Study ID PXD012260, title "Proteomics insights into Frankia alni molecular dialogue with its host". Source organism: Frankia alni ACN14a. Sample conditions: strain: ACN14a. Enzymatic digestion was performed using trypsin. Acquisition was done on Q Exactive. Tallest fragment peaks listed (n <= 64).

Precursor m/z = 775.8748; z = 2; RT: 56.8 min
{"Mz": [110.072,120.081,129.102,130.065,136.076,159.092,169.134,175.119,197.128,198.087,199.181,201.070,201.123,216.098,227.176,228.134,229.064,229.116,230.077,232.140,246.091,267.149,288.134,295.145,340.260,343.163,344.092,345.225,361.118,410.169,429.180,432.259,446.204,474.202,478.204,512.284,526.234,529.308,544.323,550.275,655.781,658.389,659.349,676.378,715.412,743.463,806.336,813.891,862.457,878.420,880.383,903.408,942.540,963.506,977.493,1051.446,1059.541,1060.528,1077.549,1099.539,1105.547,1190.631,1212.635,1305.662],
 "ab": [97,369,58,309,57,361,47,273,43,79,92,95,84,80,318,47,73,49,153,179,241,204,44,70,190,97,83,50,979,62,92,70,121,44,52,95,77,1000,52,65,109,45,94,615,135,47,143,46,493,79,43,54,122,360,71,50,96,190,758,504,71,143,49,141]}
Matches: {"MNDINTWFPSLGR": 0.99}
Mods: none
Elemental formula: C69H103N19O20S
Calculated monoisotopic mass: 1549.7347 Da
Explained intensity: 68%
Backbone bonds with an ion: 11 of 12
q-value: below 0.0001
Protein match: Serine--tRNA ligase (serS, Q0RNT4)
Position in protein: 344-356
Precursor neutral mass: 1549.735 Da
Order not fixed by the main ion series: M1-N2
Peak assignments: imm. F (120.081) | imm. W (159.092) | y1 (175.119) | int(NT-H2O) (198.087) | int(SL) (201.123) | int(NT) (216.098) | int(IN) (228.134) | b2-NH3 (229.064) | int(DI) (229.116) | int(ND) (230.077) | y2 (232.140) | b2 (246.091) | int(TW) (288.134) | int(NDI) (343.163) | b3-NH3 (344.092) | y3 (345.225) | b3 (361.118) | y4 (432.259) | a4 (446.204) | b4 (474.202) | y5-NH3 (512.284) | y5 (529.308) | y6-NH3 (659.349) | y6 (676.378) | y7 (862.457) | y8 (963.506) | y9-H2O (1059.541) | y9-NH3 (1060.528) | y9 (1077.549) | y10 (1190.631) | y11 (1305.662)